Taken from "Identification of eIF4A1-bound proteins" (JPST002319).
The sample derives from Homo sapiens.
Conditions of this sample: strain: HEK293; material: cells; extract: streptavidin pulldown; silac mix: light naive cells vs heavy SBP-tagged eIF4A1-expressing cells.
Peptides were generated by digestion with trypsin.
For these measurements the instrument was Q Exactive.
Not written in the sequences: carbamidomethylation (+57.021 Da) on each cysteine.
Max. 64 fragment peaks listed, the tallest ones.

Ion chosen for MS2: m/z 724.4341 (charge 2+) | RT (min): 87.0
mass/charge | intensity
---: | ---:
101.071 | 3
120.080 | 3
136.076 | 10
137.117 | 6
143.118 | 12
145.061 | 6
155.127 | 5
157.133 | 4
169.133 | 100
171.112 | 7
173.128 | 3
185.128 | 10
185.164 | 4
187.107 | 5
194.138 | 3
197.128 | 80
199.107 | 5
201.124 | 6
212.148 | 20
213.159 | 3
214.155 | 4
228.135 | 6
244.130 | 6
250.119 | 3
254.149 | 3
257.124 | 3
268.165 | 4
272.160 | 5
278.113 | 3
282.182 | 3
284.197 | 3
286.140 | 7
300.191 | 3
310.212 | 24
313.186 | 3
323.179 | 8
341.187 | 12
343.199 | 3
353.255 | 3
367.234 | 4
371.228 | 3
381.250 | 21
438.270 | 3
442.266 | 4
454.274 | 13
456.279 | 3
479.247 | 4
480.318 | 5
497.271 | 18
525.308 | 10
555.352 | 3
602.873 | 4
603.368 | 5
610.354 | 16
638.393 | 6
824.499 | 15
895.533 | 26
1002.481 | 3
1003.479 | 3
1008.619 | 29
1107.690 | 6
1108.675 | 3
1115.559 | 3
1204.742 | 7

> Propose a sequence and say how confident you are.
SGVPVLAVSLALEGK[Label:13C(6)15N(2)]
Posterior probability: 0.99

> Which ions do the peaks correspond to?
{"y_1": 155.127, "y_2": 212.148, "y_4": 454.274, "y_5": 525.308, "y_6": 638.393, "y_8": 824.499, "y_9": 895.533, "y_10": 1008.619, "y_12": 1204.742, "y_12^2": 602.873, "b_2": 145.061, "b_3": 244.130, "b_4": 341.187, "b_12": 1107.690, "y_1-H2O": 137.117, "y_2-H2O": 194.138, "y_3-H2O": 323.179, "a_4": 313.186, "int. GVP": 254.149, "int. SLA": 272.160, "int. VSL-H2O": 282.182, "int. VLA": 284.197, "int. VSL": 300.191, "int. PVL": 310.212, "int. LAVS": 371.228, "int. PVLA": 381.250, "int. PVLAV": 480.318}

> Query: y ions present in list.
y1, y2, y4, y5, y6, y8, y9, y10 and y12.